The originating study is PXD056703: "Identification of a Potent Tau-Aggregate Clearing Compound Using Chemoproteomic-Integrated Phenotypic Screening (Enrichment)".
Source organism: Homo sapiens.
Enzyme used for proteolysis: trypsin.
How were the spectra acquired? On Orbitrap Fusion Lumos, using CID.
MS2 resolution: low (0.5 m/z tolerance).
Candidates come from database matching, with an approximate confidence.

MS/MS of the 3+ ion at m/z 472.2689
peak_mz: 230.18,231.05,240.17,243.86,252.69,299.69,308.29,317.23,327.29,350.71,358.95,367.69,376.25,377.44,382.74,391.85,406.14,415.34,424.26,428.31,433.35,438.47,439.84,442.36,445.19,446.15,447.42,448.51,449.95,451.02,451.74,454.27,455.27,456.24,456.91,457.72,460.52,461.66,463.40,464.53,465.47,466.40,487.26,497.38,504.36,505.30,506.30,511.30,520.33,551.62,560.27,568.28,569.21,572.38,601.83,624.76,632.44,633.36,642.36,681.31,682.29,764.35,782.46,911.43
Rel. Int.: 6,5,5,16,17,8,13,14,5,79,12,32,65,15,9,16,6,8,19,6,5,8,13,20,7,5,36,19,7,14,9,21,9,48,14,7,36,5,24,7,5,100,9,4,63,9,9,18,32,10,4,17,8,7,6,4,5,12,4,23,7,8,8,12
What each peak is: 466.40 parent-H2O+++; 376.25 y1; 504.36 y2; 456.24 b8++; 447.42 b8-H2O++; 367.69 y4++; 520.33 b9++; 681.31 b6; 424.26 y5++; 511.30 b9-H2O++; 568.28 b5; 252.69 y2++; 391.85 b7++; 377.44 y1 isotope; 317.23 y3++; 633.36 y3; 911.43 b8; 487.26 y2-NH3; 382.74 b7-H2O++; 505.30 y2 isotope; 415.34 y5-H2O++; 764.35 b7-H2O; 569.21 b5 isotope; 782.46 b7; 682.29 b6 isotope
Best match: LM(+15.99)HGILTEQK(+229.16)
Assignment confidence: very high
Modifications: oxidation on M2 and a TMT 6/10/11-plex tag on K10
Elemental formula: C59[13C]4H108N15[15N]O18S
Precursor error: -0.3 ppm
Cleavages seen: 5 of 9
Protein match: Estradiol 17-beta-dehydrogenase 11 (HSD17B11, Q8NBQ5)
Stretches of unproven order: L1-I5